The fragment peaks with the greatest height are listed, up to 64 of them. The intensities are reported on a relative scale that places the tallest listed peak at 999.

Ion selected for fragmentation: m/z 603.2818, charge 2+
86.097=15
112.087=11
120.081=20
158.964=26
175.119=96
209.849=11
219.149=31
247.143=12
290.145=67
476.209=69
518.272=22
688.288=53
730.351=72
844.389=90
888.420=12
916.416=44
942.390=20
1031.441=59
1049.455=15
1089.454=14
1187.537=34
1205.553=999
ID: VFDRPDGEDR
Match confidence: 99%
Alternative assignments: none
Modifications: none
Chemical formula: C50H76N16O19
Calculated mass: 1204.5473 Da
Error: +1.5 ppm
Backbone bonds with an ion: 6 of 9
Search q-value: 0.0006
Protein: Putative signal peptidase I (NVIE_017480, A0A060HR70)
Residues: 74-83
Cleavage: one end was not made by the enzyme
Residues the ladder does not order: V1-F2, P5-D6, G7-E8
Assigned peaks: y_1 = 175.12 | y_2 = 290.15 | y_4 = 476.21 | y_6 = 688.29 | y_7 = 844.39 | b_2 = 247.14 | b_4 = 518.27 | b_6 = 730.35 | b_8 = 916.42 | b_9 = 1031.44 | y_8-NH3 = 942.39 | y_9-NH3 = 1089.45 | a_2 = 219.15 | a_8 = 888.42 | prec = 1205.55 | imm R-NH3 = 112.09 | imm F = 120.08

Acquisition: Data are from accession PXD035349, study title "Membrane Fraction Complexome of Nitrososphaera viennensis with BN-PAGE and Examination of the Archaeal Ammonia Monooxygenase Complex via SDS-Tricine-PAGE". The sample was taken from Nitrososphaera viennensis EN76. Membrane fractions were isolated by ultracentrifugation, solubilised with DDM and separated by 3-12% BN-PAGE or 15% SDS-Tricine-PAGE. Gel bands were reduced, alkylated and digested with trypsin, chymotrypsin or GluC, then desalted on C18 StageTips. Analysis by nanoLC-MS/MS on a Q Exactive HF-X with HCD. Recorded for this sample: strain: EN76; material: membrane fraction; medium: freshwater medium with ammonium chloride and pyruvate; setting: continuous bioreactor culture; extract: n-dodecyl-beta-D-maltoside solubilised membrane proteins, gel bands. The proteins had been digested by trypsin. The peak lists were processed by MaxQuant, which moves fragments of known charge to their 1+ m/z.